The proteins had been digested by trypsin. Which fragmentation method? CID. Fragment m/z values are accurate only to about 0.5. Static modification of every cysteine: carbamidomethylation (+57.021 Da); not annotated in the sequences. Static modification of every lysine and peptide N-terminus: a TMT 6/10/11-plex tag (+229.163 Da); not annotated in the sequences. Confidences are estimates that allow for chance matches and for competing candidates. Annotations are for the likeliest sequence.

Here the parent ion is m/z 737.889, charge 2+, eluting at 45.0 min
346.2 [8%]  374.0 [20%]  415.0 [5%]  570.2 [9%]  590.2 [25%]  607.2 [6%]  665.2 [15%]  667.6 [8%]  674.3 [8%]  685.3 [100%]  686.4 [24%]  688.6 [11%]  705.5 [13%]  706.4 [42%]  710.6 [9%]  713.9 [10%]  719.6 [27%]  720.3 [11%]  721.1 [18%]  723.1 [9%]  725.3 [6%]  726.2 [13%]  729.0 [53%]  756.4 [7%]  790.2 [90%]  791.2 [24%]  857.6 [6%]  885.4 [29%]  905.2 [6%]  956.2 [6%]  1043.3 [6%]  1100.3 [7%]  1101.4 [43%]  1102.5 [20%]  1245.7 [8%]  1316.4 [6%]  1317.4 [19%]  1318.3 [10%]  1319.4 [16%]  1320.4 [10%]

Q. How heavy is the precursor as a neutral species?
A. 1473.763 Da, the result of (m/z minus 1.00728) times 2.

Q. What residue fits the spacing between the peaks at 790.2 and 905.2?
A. The difference is 115.0, which corresponds to aspartate (D), residue mass 115.0.

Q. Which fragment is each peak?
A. 590.2 y_6, 790.2 y_8 +AE, 905.2 y_9 +D, 1101.4 y_11 +PV, 374.0 b_2 +GS, 570.2 b_4 +PV, 685.3 b_5 +D, 756.4 b_6 +A, 885.4 b_7 +E, 956.2 b_8 +A, 1043.3 b_9 +S, 1100.3 b_10 +G, 415.0 y_4-NH3, 346.2 a_2, 729.0 parent-H2O++, 686.4 b_5 M+1, 791.2 y_8 M+1, 1102.5 y_11 M+1

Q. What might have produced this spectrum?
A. GSPVDAEASGLSR (high)